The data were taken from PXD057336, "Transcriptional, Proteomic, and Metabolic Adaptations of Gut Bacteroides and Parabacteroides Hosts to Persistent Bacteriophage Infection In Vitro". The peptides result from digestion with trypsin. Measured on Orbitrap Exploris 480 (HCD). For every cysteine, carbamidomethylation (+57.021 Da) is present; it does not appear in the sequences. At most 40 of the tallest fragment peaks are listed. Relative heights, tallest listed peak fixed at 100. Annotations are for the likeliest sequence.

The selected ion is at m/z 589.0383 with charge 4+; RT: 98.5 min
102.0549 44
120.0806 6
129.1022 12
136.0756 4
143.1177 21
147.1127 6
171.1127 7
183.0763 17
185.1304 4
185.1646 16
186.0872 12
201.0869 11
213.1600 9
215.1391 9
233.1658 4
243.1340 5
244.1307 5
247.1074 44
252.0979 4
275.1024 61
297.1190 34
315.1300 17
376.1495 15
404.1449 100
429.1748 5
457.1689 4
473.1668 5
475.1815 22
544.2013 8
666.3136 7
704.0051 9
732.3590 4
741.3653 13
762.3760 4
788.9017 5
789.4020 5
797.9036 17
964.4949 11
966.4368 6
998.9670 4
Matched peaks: 147.1127 -> y1, 998.9670 -> y17^2+, 666.3136 -> y17^3+, 704.0051 -> y18^3+, 244.1307 -> b3, 129.1022 -> y1-H2O, 102.0549 -> imm E
Putative peptide: SGVIDDDVCKKIEETADLMSK
Reliability: 0.60
Observed mass: 2352.124 Da